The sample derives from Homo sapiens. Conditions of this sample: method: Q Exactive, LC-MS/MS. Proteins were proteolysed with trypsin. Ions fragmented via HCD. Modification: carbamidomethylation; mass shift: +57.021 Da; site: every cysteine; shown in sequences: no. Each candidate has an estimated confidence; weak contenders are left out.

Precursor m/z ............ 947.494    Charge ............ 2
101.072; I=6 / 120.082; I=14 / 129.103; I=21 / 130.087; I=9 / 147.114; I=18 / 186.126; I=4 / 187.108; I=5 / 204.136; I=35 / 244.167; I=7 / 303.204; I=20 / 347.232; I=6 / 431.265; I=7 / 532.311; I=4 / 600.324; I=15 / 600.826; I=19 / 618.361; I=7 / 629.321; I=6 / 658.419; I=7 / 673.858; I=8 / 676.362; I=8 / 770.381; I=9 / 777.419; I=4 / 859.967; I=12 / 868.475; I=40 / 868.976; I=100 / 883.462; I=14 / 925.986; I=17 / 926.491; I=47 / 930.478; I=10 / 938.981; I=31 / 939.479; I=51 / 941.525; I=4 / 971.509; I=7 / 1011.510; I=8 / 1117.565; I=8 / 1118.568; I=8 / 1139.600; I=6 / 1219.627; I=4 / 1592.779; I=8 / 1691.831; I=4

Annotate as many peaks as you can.
147.11 y1, 204.14 y2, 303.20 y3, 431.27 y4, 532.31 y5, 676.36 y7, 777.42 y8, 1011.51 y10, 868.48 y16 2+, 770.38 b6, 883.46 b7, 1117.57 b9, 129.10 y1-H2O, 130.09 y1-NH3, 186.13 y2-H2O, 187.11 y2-NH3, 859.97 y16-NH3 2+, 629.32 b11-H2O 2+, 938.98 p-NH3 2+, 101.07 imm(Q), 120.08 imm(F), 939.48 p-NH3 2+ M+1, 1118.57 b9 M+1

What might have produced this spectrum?
[+43.0058]-DERVNLLSFTGSTQVGK 0.99

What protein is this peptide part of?
Alpha-aminoadipic semialdehyde dehydrogenase (ALDH7A1, P49419), residues 264 to 280.

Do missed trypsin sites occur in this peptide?
The peptide has 1, after R3.